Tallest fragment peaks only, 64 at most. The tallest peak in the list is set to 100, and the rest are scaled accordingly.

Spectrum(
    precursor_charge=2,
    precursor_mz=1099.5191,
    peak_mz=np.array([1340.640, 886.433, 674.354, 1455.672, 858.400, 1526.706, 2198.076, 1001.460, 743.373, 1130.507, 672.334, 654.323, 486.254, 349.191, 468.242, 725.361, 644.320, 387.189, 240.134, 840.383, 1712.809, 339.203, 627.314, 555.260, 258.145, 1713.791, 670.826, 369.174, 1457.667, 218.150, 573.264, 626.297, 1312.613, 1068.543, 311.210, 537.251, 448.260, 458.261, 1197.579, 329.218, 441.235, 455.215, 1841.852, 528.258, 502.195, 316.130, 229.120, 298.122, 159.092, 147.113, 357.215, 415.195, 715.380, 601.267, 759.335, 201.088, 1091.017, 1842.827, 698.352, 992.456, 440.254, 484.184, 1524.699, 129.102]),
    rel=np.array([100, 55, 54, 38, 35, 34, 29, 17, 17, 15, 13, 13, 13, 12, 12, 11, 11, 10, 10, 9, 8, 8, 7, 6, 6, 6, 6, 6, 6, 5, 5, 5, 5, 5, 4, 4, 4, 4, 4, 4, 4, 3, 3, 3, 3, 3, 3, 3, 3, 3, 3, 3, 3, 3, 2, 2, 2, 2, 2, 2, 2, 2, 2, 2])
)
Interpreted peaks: {"y12+": 1340.640, "y8+": 886.433, "y6+": 674.354, "y13+": 1455.672, "b8+": 858.400, "y14+": 1526.706, "y9+": 1001.460, "b7+": 743.373, "y10+": 1130.507, "b6+": 672.334, "b6-H2O+": 654.323, "b5+": 486.254, "y3+": 349.191, "b5-H2O+": 468.242, "b7-H2O+": 725.361, "int. GTVE": 387.189, "b3-H2O+": 240.134, "b8-H2O+": 840.383, "b4-H2O+": 339.203, "b3+": 258.145, "y12++": 670.826, "y2+": 218.150, "b12+": 1312.613, "b10+": 1068.543, "y4+": 448.260, "a5+": 458.261, "b11+": 1197.579, "a4+": 329.218, "int. DPIE": 455.215, "y16+": 1841.852, "int. EWAD": 502.195, "int. EW": 316.130, "int. VE": 229.120, "int. EW-H2O": 298.122, "immonium W": 159.092, "y1+": 147.113, "b4+": 357.215, "int. VEW": 415.195, "a7+": 715.380, "parent-NH3++": 1091.017, "b14+": 1524.699, "a2+": 129.102}
Likeliest peptide: VGTVEWADPIEDPDPEVMAK [secure, 99%]
Formula: C97H148N22O34S; Calculated mass: 2197.0249 Da; Error: -0.6 ppm; Backbone bonds with an ion: 14 of 19; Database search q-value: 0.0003; Protein: Heterogeneous nuclear ribonucleoprotein Q (SYNCRIP, O60506); Taxon: Homo sapiens; Termini: one end was not made by the enzyme

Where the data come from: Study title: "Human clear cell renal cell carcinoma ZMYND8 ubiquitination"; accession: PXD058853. Species sampled: Homo sapiens. The study asks how the ubiquitin ligase adaptor SPOP modifies ZMYND8 in clear cell renal cell carcinoma and drives mTOR inhibitor resistance. For this dataset, tagged ZMYND8 was co-expressed with ubiquitin and SPOP in 293T cells and immunopurified (anti-HA or anti-Flag) to map ubiquitination sites. Experimental condition: strain: HEK293T; material: cell lysate immunoprecipitate; genotype: overexpression of tagged ZMYND8, ubiquitin and SPOP. enzyme=trypsin. The mass spectrometer used for acquisition was LTQ Orbitrap Elite. Fragments with a clear isotope pattern were recalculated as singly charged ions.